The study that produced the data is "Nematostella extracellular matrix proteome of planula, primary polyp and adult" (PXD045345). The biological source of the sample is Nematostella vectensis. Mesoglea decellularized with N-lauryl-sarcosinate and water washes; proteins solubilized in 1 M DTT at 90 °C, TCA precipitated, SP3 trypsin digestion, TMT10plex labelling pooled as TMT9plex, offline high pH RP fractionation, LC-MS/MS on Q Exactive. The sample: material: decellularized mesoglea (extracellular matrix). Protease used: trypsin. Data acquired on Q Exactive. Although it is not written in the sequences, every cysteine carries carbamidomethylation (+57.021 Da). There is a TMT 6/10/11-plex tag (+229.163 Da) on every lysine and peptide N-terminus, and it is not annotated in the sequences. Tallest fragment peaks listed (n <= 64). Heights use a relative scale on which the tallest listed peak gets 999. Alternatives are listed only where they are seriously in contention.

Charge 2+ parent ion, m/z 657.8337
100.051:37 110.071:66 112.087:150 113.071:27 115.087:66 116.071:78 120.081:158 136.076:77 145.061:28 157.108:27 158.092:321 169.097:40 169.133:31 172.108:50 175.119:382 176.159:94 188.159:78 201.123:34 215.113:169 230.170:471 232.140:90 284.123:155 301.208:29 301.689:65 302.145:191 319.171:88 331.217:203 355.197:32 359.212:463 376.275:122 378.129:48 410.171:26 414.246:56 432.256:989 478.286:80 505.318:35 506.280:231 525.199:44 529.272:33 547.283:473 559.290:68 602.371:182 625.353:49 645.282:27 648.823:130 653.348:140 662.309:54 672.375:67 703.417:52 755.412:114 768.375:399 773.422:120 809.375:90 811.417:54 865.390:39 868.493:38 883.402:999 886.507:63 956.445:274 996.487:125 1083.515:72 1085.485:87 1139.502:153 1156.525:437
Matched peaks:
mz,ion
175.119,y1 +R
232.140,y2 +G
319.171,y3 +S
432.256,y4 +L
547.283,y5 +N[+0.9840]
662.309,y6 +D
809.375,y7 +F
956.445,y8 +F
359.212,b1 +E
506.280,b2 +F
653.348,b3 +F
768.375,b4 +D
883.402,b5 +N[+0.9840]
996.487,b6 +L
1083.515,b7 +S
157.108,y1-H2O
158.092,y1-NH3
215.113,y2-NH3
302.145,y3-NH3
414.246,y4-H2O
529.272,y5-H2O
645.282,y6-NH3
865.390,b5-H2O
331.217,a1
478.286,a2
625.353,a3
648.823,prec-H2O++
145.061,int SG
201.123,int LS
378.129,int FDN[+0.9840]
410.171,int FFD
525.199,int FFDN[+0.9840]
112.087,imm. R-NH3
120.081,imm. F
230.170,intact tag
Peptide: EFFDN[+0.9840]LSGR
Confidence in the match: 0.99
Competing matches: none in contention
Modified residues: deamidation on N5
Elemental formula: C56[13C]4H88N13[15N]O19
Mass error: +5.6 ppm
Intensity explained: 74%
Bond coverage: 8 of 8
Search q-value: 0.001
Source protein: Uncharacterized protein (NEMVEDRAFT_v1g243450, A7S7W7)
Taxon: Nematostella vectensis
Observed mass: 1313.653 Da